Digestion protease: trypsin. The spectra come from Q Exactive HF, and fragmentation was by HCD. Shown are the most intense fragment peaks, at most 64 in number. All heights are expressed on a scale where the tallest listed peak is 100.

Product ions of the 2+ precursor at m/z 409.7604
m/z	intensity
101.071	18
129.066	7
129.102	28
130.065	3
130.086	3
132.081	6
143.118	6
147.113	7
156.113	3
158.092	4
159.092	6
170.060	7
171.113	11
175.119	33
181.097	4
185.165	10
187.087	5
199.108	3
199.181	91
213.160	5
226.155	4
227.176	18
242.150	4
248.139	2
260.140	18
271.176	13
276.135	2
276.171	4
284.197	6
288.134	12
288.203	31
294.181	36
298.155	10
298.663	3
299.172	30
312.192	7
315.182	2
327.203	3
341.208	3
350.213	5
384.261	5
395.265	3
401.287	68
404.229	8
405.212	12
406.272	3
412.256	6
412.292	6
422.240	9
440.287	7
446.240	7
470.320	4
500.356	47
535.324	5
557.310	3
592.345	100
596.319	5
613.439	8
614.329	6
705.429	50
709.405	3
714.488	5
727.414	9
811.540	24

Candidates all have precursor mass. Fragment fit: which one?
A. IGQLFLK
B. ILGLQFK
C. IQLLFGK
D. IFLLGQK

Option B. Looking at matched b and y ions, we get 5 for A, 8 for B, 3 for C and 2 for D.

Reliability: 0.99
Peak annotations: {"147.113": "y1", "294.181": "y2", "422.240": "y3", "535.324": "y4", "592.345": "y5", "705.429": "y6", "227.176": "b2", "284.197": "b3", "129.102": "y1-H2O", "130.086": "y1-NH3", "276.171": "y2-H2O", "404.229": "y3-H2O", "405.212": "y3-NH3", "199.181": "a2", "299.172": "int GLQ", "412.256": "int LGLQ", "446.240": "int GLQF", "101.071": "immonium Q"}
Apparently also in the isolation window: TWKPTLVILR (3+, m/z 409.59): y1 175.119, b2 288.134, y2 288.203, y3 401.287, y4 500.356, y5 613.439, b5 614.329, y6 714.488, b6 727.414, y7 811.540